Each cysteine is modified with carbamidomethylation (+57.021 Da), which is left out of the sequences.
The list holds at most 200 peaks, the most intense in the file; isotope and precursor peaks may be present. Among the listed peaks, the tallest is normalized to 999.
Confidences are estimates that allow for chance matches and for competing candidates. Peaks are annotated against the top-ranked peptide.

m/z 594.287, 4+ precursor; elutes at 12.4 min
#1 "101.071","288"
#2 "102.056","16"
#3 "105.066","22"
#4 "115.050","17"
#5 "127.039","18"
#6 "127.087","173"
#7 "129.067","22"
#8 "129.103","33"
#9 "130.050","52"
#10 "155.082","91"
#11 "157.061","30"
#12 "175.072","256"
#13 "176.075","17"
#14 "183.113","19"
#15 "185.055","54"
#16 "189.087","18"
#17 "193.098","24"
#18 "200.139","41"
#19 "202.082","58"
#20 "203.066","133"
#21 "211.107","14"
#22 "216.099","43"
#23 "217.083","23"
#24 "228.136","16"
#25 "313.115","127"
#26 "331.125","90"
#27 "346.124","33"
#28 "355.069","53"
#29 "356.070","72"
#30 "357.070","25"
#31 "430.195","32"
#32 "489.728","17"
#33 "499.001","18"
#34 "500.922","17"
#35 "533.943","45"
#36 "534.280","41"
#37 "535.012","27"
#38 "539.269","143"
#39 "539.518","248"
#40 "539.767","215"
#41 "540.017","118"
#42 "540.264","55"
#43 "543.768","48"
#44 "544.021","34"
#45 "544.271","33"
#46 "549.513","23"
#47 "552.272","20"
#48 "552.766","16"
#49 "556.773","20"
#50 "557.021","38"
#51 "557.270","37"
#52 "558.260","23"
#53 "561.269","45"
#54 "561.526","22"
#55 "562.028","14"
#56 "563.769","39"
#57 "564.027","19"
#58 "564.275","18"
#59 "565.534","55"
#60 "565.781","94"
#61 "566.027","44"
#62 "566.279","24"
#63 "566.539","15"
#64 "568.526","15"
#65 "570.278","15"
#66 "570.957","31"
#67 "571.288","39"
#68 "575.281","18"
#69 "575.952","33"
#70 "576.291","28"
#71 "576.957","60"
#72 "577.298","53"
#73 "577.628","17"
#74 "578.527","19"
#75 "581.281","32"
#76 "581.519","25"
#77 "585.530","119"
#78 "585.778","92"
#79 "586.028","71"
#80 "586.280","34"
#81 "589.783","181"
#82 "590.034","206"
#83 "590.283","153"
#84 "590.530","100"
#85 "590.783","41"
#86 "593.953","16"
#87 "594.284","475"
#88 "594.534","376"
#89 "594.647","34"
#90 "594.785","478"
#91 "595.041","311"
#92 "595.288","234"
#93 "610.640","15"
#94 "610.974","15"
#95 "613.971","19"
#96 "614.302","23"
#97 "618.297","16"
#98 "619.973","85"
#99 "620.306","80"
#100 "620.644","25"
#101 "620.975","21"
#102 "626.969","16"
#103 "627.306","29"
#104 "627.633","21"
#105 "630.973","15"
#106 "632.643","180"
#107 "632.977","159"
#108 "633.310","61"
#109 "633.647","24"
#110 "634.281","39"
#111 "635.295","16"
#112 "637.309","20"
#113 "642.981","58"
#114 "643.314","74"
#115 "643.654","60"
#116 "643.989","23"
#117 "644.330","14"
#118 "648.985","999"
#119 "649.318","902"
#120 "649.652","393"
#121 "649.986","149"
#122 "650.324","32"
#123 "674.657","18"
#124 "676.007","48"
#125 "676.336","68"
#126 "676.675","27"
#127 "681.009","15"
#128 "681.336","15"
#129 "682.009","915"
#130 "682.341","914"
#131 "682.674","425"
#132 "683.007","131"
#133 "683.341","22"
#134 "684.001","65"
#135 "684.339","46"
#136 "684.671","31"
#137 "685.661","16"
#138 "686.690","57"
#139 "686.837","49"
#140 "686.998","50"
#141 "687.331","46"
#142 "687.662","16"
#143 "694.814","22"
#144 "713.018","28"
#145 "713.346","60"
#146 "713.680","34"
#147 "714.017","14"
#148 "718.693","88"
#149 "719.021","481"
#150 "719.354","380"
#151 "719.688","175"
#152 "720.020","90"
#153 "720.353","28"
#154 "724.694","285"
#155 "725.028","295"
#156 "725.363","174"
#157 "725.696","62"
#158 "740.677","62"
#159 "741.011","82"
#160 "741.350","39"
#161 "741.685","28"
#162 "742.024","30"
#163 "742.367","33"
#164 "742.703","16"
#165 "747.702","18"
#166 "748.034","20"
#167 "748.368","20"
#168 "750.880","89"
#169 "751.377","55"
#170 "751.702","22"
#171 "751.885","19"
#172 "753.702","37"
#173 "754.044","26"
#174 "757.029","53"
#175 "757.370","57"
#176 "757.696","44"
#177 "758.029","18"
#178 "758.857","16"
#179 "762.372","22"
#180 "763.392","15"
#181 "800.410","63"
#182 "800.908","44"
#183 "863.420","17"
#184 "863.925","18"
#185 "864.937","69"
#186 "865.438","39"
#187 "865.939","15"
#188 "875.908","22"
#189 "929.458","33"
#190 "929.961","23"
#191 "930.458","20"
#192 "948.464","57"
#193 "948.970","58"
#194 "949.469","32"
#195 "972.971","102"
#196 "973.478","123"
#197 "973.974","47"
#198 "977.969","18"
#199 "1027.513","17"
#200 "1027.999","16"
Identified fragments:
m/z 101.07: imm Q
m/z 102.06: imm E
m/z 175.07: a2
m/z 176.08: a2 iso1
m/z 185.06: b2-H2O
m/z 189.09: internal-SE-CO
m/z 200.14: internal-QV-CO
m/z 203.07: b2
m/z 216.10: internal-SQ
m/z 217.08: internal-SE
m/z 228.14: internal-QV
m/z 313.12: b3-H2O
m/z 331.13: b3
m/z 346.12: internal-SEE
m/z 430.20: b4
m/z 489.73: y8++
m/z 500.92: y12+++
m/z 533.94: y13+++
m/z 534.28: y13+++ iso1
m/z 552.27: b10++
m/z 558.26: y9++
m/z 565.53: y19++++
m/z 565.78: y19++++ iso1
m/z 566.03: y19++++ iso2
m/z 566.28: y19++++ iso3
m/z 576.96: y14+++
m/z 589.78: precursor-H2O++++
m/z 590.03: precursor-NH3++++
m/z 590.28: precursor-NH3++++ iso1
m/z 590.53: precursor-NH3++++ iso2
m/z 590.78: precursor-NH3++++ iso3
m/z 594.28: precursor++++
m/z 594.53: precursor++++ iso1
m/z 594.79: precursor++++ iso2
m/z 595.04: precursor++++ iso3
m/z 619.97: y15+++
m/z 620.31: y15+++ iso1
m/z 620.64: y15+++ iso2
m/z 620.98: y15+++ iso3
m/z 627.31: y10-H2O++
m/z 634.28: y5
m/z 648.99: y16+++
m/z 649.32: y16+++ iso1
m/z 649.65: y16+++ iso2
m/z 649.99: y16+++ iso3
m/z 682.01: y17+++
m/z 682.34: y17+++ iso1
m/z 682.67: y17+++ iso2
m/z 683.01: y17+++ iso3
m/z 686.84: y11++
m/z 724.69: y18+++
m/z 725.03: y18+++ iso1
m/z 725.36: y18+++ iso2
m/z 725.70: y18+++ iso3
m/z 747.70: b19+++
m/z 748.03: b19+++ iso1
m/z 748.37: b19+++ iso2
m/z 750.88: y12++
m/z 751.38: y12++ iso1
m/z 751.89: y12++ iso2
m/z 753.70: y19+++
m/z 762.37: y6
m/z 800.41: y13++
m/z 800.91: y13++ iso1
m/z 864.94: y14++
m/z 865.44: y14++ iso1
m/z 865.94: y14++ iso2
m/z 929.46: y15++
m/z 929.96: y15++ iso1
m/z 930.46: y15++ iso2
m/z 972.97: y16++
m/z 973.48: y16++ iso1
m/z 973.97: y16++ iso2
Top candidate: DSQVSEEVKTRHSEKSQRED
Estimated confidence: 0.99
Calculated mass: 2373.1157 Da; Share of listed intensity explained: 62%; Cleavages seen: 15 of 19; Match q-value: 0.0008; From protein: Secretogranin-1 (CHGB, P05060); Position in protein: 145-164; Taxon: Homo sapiens; Observed mass: 2373.119 Da; Residues whose order the peaks leave open: S13-E14, S16-E19

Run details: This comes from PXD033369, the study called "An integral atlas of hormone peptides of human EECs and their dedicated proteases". Organism(s): Homo sapiens. The sample: genotype: wild type. Protease digestion: not performed. What were the spectra measured on? Orbitrap Exploris 480.